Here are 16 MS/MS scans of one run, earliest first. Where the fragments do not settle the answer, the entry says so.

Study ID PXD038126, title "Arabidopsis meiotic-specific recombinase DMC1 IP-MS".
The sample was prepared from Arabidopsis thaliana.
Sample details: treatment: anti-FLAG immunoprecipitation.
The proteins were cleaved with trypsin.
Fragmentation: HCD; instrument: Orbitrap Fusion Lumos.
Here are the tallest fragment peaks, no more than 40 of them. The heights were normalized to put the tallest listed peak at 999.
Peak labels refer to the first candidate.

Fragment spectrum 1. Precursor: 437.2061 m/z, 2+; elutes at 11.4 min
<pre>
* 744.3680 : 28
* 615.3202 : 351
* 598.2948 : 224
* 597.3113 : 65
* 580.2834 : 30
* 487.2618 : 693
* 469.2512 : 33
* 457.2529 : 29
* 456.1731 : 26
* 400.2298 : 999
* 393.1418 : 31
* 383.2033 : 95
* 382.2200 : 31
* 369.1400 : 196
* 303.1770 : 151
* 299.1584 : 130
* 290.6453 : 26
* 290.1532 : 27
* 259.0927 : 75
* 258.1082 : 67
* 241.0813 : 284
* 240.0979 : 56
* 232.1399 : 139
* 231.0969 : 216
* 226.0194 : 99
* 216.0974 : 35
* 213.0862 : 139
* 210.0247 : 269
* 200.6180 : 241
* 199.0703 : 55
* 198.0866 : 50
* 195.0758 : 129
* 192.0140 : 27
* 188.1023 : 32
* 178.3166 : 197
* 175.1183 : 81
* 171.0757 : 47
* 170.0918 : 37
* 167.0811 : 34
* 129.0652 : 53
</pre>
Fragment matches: 400.2298 y4 | 487.2618 y5 | 615.3202 y6 | 241.0813 b2-H2O | 200.6180 y4^2 | 598.2948 y6-NH3 | 231.0969 a2 | 369.1400 b3-H2O | 303.1770 y3 | 232.1399 y2 | 299.1584 y6-H2O^2 | 383.2033 y4-NH3 | 175.1183 y1 | 259.0927 b2 | 258.1082 int. EQ | 597.3113 y6-H2O | 240.0979 int. EQ-H2O | 129.0652 int. AG | 198.0866 int. QS-H2O | 216.0974 int. QS | 469.2512 y5-H2O | 188.1023 int. QS-CO | 382.2200 y4-H2O | 744.3680 y7 | 456.1731 b4-H2O
Match: EEQSPAGR, probability 0.99

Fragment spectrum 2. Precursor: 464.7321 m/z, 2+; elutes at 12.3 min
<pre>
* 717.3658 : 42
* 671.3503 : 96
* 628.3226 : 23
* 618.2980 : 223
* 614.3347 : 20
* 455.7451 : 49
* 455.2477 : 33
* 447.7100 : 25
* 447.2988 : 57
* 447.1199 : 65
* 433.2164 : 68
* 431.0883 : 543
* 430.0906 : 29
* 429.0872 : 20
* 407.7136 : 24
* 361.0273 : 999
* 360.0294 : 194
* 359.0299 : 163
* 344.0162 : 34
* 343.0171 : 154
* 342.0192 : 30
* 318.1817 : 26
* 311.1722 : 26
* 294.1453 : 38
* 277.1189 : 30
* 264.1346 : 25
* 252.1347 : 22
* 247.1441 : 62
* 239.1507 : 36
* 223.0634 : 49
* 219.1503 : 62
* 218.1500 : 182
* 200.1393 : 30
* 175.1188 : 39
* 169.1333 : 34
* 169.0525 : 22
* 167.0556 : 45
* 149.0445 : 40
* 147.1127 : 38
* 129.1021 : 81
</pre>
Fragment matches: 618.2980 y6 | 433.2164 y4 | 717.3658 y7 | 175.1188 y1 | 294.1453 b3-NH3 | 311.1722 b3 | 407.7136 y8^2
Match: NPVGQGNSR, probability 0.90

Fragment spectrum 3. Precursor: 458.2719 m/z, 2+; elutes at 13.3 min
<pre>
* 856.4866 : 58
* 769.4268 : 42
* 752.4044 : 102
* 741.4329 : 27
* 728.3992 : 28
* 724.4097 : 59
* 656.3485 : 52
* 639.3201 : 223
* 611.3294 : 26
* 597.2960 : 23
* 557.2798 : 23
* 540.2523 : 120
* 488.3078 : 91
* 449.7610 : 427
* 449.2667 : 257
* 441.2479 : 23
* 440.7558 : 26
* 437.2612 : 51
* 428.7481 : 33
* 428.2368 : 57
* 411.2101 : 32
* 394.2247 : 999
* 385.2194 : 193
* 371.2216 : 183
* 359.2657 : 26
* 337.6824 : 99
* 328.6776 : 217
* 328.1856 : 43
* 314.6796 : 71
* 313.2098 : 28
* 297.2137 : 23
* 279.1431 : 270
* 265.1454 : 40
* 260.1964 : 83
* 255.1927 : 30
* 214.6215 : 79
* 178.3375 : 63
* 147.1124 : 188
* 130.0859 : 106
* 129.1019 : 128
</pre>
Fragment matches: 449.7610 precursor-NH3^2 | 279.1431 b4^2 | 449.2667 precursor-H2O^2 | 639.3201 b5-NH3 | 328.6776 b5^2 | 385.2194 b6^2 | 147.1124 y1 | 129.1019 y1-H2O | 540.2523 b4-NH3 | 130.0859 y1-NH3 | 752.4044 b6-NH3 | 488.3078 y4 | 260.1964 y2 | 428.2368 b3 | 656.3485 b5 | 769.4268 b6 | 411.2101 b3-NH3 | 313.2098 b2 | 741.4329 y6-H2O | 359.2657 y3 | 557.2798 b4
Match: RRDEVIK, probability 0.99

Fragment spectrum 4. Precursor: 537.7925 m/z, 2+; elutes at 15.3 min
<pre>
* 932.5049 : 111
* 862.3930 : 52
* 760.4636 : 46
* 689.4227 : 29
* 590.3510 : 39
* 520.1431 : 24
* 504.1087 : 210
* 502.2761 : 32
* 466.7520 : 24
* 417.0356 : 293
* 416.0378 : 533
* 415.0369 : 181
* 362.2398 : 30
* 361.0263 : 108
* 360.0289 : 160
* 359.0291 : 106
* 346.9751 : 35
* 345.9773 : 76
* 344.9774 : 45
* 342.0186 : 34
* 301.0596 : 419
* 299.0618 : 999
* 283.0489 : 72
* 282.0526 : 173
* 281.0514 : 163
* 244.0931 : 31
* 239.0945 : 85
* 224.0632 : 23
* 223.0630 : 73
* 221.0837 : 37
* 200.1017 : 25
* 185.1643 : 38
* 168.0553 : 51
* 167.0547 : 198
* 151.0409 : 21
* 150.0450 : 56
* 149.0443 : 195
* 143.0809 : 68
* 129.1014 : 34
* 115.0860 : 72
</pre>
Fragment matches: 932.5049 y9 | 115.0860 a2 | 143.0809 b2 | 760.4636 y7 | 590.3510 y5 | 129.1014 y1-H2O | 502.2761 y10^2 | 362.2398 y3 | 689.4227 y6 | 200.1017 b3 | 466.7520 y9^2
Match: AAGDAVEVSKK, probability 0.90

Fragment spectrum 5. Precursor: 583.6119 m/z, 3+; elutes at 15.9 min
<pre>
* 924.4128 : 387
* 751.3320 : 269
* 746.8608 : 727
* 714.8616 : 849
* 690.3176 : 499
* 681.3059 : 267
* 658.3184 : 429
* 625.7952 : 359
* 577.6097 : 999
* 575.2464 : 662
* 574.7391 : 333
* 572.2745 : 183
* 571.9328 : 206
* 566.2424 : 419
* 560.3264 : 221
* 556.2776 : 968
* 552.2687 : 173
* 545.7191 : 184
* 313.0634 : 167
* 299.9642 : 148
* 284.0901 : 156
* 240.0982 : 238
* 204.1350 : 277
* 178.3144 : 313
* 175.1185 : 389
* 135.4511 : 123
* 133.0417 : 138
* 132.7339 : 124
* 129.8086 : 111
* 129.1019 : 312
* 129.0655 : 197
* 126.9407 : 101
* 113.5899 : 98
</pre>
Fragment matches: 577.6097 precursor-H2O^3 | 714.8616 y11-CH4SO^2 | 746.8608 y11^2 | 690.3176 y10^2 | 658.3184 y10-CH4SO^2 | 175.1185 y1 | 625.7952 y9^2 | 681.3059 y10-H2O^2 | 240.0982 b2-NH3 | 552.2687 y8^2
Match: QQLEM(ox)EREEEQKR, probability 0.90

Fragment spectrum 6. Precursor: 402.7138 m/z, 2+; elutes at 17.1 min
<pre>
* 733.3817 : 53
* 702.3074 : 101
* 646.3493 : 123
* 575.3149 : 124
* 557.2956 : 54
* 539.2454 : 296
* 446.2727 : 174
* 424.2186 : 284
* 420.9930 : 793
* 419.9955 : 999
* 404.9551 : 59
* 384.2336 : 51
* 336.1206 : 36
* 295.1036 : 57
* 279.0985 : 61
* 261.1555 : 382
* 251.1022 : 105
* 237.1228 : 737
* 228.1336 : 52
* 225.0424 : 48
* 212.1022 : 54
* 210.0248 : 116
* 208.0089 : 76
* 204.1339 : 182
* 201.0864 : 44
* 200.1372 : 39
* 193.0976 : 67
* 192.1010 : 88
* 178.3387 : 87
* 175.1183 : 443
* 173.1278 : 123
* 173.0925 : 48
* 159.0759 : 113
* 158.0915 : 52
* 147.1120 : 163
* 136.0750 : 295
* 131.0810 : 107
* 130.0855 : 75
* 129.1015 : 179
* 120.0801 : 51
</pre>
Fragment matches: 175.1183 y1 | 446.2727 y4 | 575.3149 y5 | 646.3493 y6 | 159.0759 b2 | 131.0810 a2 | 212.1022 b3-H2O | 733.3817 y7 | 158.0915 y1-NH3
Match: ASAETLGR, probability 0.99

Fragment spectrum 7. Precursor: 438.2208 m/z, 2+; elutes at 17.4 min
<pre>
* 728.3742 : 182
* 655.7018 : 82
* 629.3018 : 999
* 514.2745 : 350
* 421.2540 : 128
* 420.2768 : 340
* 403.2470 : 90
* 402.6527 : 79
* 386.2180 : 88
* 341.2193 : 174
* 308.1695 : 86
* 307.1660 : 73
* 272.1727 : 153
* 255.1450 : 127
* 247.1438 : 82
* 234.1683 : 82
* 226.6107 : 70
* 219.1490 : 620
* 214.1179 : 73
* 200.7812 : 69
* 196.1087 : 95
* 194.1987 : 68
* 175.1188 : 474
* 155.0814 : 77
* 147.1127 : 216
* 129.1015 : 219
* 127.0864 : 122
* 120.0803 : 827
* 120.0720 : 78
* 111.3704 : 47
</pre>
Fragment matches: 629.3018 y5 | 120.0803 imm(F) | 219.1490 a2 | 175.1188 y1 | 514.2745 y4 | 728.3742 y6 | 272.1727 y2 | 255.1450 y2-NH3 | 386.2180 y3 | 247.1438 b2
Match: FVDQNPR, probability 0.99

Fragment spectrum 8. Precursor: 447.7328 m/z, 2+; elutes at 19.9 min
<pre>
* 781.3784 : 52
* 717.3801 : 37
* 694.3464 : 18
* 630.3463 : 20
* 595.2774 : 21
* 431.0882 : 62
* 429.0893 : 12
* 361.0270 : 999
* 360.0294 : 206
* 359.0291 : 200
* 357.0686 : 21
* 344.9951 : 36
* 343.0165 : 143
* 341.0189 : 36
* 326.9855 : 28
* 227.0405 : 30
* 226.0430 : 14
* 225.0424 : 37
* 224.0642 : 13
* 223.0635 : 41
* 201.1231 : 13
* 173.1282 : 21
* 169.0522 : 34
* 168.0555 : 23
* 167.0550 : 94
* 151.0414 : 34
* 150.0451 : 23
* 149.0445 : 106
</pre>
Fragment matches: 781.3784 y7 | 717.3801 y7-CH4SO | 595.2774 y5 | 173.1282 a2 | 630.3463 y6-CH4SO | 694.3464 y6 | 201.1231 b2
Match: ISVTM(ox)AEK, probability 0.90

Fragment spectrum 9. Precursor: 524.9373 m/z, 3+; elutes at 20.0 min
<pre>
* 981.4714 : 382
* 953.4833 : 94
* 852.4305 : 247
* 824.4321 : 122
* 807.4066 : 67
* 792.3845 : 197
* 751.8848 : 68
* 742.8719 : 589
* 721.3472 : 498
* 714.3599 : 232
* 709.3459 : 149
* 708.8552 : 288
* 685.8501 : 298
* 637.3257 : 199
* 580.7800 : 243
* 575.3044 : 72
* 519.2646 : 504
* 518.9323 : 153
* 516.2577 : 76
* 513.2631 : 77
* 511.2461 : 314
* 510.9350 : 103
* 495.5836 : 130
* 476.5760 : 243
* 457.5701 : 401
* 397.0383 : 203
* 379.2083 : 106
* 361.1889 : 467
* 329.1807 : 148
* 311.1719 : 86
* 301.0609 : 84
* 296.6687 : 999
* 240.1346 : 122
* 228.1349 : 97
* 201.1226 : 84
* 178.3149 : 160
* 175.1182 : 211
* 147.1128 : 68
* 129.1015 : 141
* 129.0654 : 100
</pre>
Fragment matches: 296.6687 y5^2 | 742.8719 y15-NH3^2 | 519.2646 precursor-NH3^3 | 361.1889 y6^2 | 981.4714 b11 | 511.2461 y10^2 | 685.8501 y13-NH3^2 | 852.4305 b10 | 580.7800 y11-NH3^2 | 714.3599 y14-NH3^2 | 175.1182 y1 | 637.3257 y12-NH3^2 | 518.9323 precursor-H2O^3 | 824.4321 a10 | 379.2083 y3 | 129.0654 b2 | 953.4833 a11 | 575.3044 y5-NH3
Match: AGGPIRGGGEEGRGFR, probability 0.90

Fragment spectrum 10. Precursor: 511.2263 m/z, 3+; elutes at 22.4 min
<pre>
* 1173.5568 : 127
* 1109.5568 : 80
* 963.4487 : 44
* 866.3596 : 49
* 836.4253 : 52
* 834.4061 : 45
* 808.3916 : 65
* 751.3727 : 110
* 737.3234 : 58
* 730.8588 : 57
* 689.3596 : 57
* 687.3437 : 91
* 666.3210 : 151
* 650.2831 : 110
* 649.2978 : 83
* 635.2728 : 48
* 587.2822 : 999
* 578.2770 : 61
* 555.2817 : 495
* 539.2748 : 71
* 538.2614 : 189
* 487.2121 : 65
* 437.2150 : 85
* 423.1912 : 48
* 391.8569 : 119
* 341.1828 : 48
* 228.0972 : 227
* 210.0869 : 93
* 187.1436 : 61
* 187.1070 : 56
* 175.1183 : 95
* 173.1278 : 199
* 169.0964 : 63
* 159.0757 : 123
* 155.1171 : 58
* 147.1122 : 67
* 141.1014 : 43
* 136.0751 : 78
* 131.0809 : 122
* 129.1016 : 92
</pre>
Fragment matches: none made
Match: no confident match

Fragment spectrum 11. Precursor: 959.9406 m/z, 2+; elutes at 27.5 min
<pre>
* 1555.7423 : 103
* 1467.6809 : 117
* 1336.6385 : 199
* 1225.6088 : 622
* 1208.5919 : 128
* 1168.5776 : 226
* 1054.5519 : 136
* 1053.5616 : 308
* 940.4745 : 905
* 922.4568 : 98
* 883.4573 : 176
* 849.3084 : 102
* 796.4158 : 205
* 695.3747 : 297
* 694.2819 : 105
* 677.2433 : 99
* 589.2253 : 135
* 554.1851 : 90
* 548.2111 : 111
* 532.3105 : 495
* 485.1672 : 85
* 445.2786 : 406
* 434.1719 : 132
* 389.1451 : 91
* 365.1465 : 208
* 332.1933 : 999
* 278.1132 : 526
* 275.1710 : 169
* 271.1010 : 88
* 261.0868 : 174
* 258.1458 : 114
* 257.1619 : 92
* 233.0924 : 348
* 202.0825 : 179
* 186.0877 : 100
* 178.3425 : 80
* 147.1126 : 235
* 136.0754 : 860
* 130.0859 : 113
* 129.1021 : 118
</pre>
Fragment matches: 332.1933 y3 | 940.4745 y9 | 136.0754 imm(Y) | 1225.6088 y12 | 278.1132 b2 | 532.3105 y5 | 445.2786 y4 | 1053.5616 y10 | 695.3747 y6 | 147.1126 y1 | 1168.5776 y11 | 365.1465 b3 | 796.4158 y7 | 1336.6385 y13-NH3 | 202.0825 int. NS | 883.4573 y8 | 261.0868 b2-NH3 | 275.1710 y2 | 434.1719 b4-H2O | 1208.5919 y12-NH3 | 129.1021 y1-H2O | 258.1458 y2-NH3 | 130.0859 y1-NH3 | 548.2111 b5-H2O | 694.2819 b6 | 849.3084 b8-NH3 | 186.0877 int. QG | 922.4568 y9-H2O | 257.1619 y2-H2O
Match: YNSSNQGDIGSTYSIGQK, probability 0.99

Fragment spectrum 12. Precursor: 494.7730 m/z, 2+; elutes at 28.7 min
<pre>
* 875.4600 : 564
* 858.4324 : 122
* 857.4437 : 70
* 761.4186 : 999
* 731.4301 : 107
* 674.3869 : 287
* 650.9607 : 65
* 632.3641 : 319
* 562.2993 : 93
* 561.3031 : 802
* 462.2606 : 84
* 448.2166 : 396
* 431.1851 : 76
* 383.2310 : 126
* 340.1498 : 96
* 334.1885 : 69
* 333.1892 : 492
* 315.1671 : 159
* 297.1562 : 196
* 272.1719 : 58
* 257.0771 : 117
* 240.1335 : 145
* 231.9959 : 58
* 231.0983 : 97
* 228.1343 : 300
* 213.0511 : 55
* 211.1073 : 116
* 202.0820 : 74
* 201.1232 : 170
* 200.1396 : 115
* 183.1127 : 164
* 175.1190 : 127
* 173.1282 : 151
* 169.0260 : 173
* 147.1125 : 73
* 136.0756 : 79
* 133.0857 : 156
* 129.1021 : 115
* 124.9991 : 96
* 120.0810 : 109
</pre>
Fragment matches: 761.4186 y7 | 561.3031 y5 | 875.4600 y8 | 333.1892 y3 | 448.2166 y4 | 228.1343 b2 | 674.3869 y6 | 297.1562 b3-H2O | 201.1232 int. SL | 183.1127 int. SL-H2O | 315.1671 b3 | 173.1282 int. SL-CO | 175.1190 y1 | 858.4324 y8-NH3 | 211.1073 b2-NH3 | 200.1396 a2 | 431.1851 y4-NH3 | 202.0820 int. NS | 857.4437 y8-H2O
Match: INSLLDTGR, probability 0.99

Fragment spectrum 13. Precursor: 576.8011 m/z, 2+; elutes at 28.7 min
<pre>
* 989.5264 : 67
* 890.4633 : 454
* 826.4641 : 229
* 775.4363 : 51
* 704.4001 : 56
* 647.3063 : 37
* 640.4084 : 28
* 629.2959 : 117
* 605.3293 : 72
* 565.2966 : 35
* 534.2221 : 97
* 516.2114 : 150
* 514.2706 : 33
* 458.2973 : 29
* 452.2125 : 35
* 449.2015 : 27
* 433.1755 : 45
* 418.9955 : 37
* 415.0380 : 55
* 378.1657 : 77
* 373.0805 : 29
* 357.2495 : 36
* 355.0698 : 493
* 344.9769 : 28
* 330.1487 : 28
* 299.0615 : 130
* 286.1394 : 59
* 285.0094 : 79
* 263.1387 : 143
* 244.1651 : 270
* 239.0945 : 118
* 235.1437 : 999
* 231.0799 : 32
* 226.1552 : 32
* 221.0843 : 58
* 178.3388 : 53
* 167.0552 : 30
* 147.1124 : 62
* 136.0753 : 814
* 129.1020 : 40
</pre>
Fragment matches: 235.1437 a2 | 136.0753 imm(Y) | 890.4633 y8 | 244.1651 y2 | 826.4641 y8-CH4SO | 263.1387 b2 | 378.1657 b3 | 605.3293 y5 | 989.5264 y9 | 147.1124 y1 | 286.1394 int. VDA | 704.4001 y6 | 775.4363 y7 | 433.1755 int. DAVM(ox) | 129.1020 y1-H2O | 357.2495 y3 | 226.1552 y2-H2O | 458.2973 y4 | 449.2015 b4
Match: YVDAVM(ox)TIPK, probability 0.99

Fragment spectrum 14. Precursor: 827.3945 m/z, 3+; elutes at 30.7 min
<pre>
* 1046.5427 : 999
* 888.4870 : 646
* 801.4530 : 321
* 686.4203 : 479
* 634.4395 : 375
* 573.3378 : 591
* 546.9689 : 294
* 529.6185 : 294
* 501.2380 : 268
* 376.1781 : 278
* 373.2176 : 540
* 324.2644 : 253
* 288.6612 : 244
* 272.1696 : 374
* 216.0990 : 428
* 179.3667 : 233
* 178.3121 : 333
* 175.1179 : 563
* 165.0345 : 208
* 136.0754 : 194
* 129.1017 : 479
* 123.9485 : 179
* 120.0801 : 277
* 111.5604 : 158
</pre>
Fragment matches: 1046.5427 y10 | 888.4870 y8 | 573.3378 y5 | 175.1179 y1 | 373.2176 y3 | 686.4203 y6 | 216.0990 b2 | 272.1696 y2 | 801.4530 y7
Match: SQSAQESTVTTENAGTSDISITPR, probability 0.90

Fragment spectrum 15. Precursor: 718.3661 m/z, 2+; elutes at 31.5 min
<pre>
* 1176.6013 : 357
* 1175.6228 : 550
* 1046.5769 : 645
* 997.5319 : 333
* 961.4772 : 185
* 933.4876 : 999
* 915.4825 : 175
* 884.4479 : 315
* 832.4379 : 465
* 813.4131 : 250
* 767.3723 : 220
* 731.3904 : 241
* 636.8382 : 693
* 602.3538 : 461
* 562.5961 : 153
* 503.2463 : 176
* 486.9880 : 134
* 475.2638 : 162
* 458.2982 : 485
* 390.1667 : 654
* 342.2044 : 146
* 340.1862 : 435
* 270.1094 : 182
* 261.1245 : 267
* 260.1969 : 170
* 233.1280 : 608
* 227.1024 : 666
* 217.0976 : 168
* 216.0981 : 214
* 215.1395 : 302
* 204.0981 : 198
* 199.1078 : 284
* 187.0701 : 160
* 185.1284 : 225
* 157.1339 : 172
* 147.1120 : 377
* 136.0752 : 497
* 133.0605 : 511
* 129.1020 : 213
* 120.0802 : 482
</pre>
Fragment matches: 933.4876 y9 | 636.8382 y12^2 | 227.1024 int. PE | 390.1667 b3 | 1046.5769 y10 | 233.1280 a2 | 1175.6228 y11 | 136.0752 imm(Y) | 458.2982 y4 | 832.4379 y8 | 602.3538 y6 | 340.1862 int. PEL | 147.1120 y1 | 215.1395 int. LT | 199.1078 int. PT | 261.1245 b2 | 731.3904 y7 | 129.1020 y1-H2O | 503.2463 b4 | 915.4825 y9-H2O | 260.1969 y2 | 187.0701 int. EG
Match: YPELTTEGSPTIK, probability 0.99

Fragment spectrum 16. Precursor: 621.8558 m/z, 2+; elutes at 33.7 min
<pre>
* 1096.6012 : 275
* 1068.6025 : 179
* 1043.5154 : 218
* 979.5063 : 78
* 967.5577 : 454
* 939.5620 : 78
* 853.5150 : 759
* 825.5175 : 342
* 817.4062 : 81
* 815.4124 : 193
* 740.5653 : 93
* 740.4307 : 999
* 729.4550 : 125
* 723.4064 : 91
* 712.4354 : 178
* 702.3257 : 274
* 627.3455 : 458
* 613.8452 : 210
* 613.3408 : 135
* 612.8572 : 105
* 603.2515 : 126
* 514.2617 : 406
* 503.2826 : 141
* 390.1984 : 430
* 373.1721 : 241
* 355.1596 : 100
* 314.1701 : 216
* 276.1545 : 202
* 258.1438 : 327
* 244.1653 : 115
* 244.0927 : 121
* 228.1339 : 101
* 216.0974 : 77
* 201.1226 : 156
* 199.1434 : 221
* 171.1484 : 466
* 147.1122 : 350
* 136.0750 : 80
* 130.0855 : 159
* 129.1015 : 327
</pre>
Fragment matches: 740.4307 b6 | 853.5150 b7 | 627.3455 b5 | 967.5577 b8 | 390.1984 y3 | 514.2617 b4 | 147.1122 y1 | 825.5175 a7 | 129.1015 y1-H2O | 258.1438 y2-H2O | 1096.6012 b9 | 373.1721 y3-NH3 | 276.1545 y2 | 1068.6025 y9-H2O | 712.4354 a6 | 130.0855 y1-NH3 | 503.2826 y4 | 613.3408 precursor-NH3^2 | 729.4550 y6 | 244.0927 int. NE | 612.8572 precursor-H2O^2 | 228.1339 int. IN | 723.4064 b6-NH3 | 939.5620 a8 | 216.0974 int. NE-CO
Match: RLEDLLINEK, probability 0.99